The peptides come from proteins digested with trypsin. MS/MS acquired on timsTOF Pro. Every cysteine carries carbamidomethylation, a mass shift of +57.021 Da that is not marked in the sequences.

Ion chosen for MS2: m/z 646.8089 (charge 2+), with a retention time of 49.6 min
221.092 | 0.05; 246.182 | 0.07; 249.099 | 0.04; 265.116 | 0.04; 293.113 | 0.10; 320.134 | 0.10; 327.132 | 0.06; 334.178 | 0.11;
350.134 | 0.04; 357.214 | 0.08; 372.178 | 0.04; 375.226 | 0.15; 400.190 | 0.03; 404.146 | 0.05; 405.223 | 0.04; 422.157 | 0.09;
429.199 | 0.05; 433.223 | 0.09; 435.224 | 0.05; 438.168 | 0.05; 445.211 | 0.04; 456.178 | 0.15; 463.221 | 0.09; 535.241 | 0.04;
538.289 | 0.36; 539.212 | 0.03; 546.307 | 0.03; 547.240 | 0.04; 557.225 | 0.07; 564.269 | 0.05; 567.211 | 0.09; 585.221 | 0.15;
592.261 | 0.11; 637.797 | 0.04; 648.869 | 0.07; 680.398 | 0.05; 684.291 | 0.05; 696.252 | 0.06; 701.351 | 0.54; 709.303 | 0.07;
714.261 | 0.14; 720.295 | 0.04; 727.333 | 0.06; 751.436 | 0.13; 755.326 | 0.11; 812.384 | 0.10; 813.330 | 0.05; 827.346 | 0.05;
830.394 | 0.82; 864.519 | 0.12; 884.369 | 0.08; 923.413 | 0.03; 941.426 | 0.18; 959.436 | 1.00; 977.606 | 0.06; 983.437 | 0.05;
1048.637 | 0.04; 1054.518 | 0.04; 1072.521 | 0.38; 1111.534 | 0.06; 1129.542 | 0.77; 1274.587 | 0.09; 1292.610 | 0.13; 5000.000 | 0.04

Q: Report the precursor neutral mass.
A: From (m/z − 1.00728) × 2 we get 1291.603 Da.

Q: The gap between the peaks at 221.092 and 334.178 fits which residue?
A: A difference of 113.086 is observed; it matches leucine or isoleucine (L/I), residue mass 113.084.

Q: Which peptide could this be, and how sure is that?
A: YGLEEYYEVK (0.99)

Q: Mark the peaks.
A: 221.09 b2, 246.18 y2, 265.12 internal EY-CO, 293.11 internal EY, 327.13 internal YY, 334.18 b3, 357.21 y3-H2O, 372.18 internal LEE, 375.23 y3, 404.15 internal EEY-H2O, 422.16 internal EEY, 429.20 internal GLEE, 435.22 a4, 438.17 internal EYY-H2O, 445.21 b4-H2O, 456.18 internal EYY, 463.22 b4, 535.24 internal LEEY, 538.29 y4, 564.27 a5, 585.22 internal EEYY, 592.26 b5, 637.80 prec-H2O++, 701.35 y5, 727.33 a6, 755.33 b6, 812.38 y6-H2O, 830.39 y6, 941.43 y7-H2O, 959.44 y7, 1054.52 y8-H2O, 1072.52 y8, 1111.53 y9-H2O, 1129.54 y9, 1292.61 prec

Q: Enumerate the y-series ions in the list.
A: y2, y3, y4, y5, y6, y7, y8 and y9.

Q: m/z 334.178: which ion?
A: At m/z 334.178 the ion is b3, which denotes the first 3 residues (YGL), charge 1+.

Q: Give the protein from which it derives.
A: Aldehyde dehydrogenase domain-containing protein (EDS130_LOCUS17248, A0A814K6X6, Adineta ricciae), residues 477 to 486; number of other genes with the same peptide: 5.